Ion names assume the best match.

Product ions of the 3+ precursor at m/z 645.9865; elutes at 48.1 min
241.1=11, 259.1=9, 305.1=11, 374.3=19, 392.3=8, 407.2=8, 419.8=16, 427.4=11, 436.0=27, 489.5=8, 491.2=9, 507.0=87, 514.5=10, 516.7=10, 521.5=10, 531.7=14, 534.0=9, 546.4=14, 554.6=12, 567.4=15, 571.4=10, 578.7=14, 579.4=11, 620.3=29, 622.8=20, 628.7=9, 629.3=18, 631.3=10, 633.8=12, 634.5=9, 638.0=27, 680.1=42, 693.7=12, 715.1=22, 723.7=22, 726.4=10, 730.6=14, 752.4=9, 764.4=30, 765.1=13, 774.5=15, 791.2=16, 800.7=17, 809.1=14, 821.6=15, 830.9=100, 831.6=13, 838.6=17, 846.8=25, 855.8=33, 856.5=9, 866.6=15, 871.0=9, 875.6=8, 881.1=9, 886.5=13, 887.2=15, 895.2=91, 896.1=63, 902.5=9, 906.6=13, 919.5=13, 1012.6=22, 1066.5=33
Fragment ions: y(3) +DEE at 392.3, y(4) +V at 491.2, y(9) at 1066.5, y(14)^2 at 791.2, y(15)^2 +E at 855.8, b(6) at 629.3, b(8)^2 +LK at 436.0, b(12)^2 at 680.1, b(13)^2 +S at 723.7, b(15)^2 +VD at 830.9, b(16)^2 +E at 895.2, y(2)-H2O at 259.1
First choice: LIEGSELKPYLDSVDEE (0.99)
Monoisotopic mass: 1934.9361 Da
Share of listed intensity explained: 33%
Backbone bonds with an ion: 9 of 16
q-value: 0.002
Source protein: 20S proteasome alpha subunit F, putative (ACA1_194920, L8H5G5)
Protein positions: 225-241
Organism: Acanthamoeba castellanii
Neutral mass: 1934.938 Da
Termini: one end was not made by the enzyme

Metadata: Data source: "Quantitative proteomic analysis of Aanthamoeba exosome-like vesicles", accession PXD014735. The sample was obtained from Acanthamoeba castellanii. The study characterises extracellular vesicles released by the free-living amoeba Acanthamoeba castellanii and tests their effects on host cells. Vesicles purified from culture supernatant were profiled by label-free LC-MS/MS proteomics in a single run. EVs isolated from cell-free PYG culture medium by centrifugation and exosome isolation reagent; 10 µg protein reduced, alkylated, trypsin digested in solution, desalted; nanoLC-LTQ-Orbitrap, CID, label-free. Experimental condition: strain: ATCC 30010; material: extracellular vesicles from culture supernatant; medium: PYG medium (proteose peptone yeast extract glucose); extract: exosome-like vesicle protein, trypsin digest, desalted. The digestion used trypsin. Note that the data were acquired on LTQ Orbitrap with CID fragmentation. Low-resolution MS/MS; allow 0.5 m/z on fragment masses.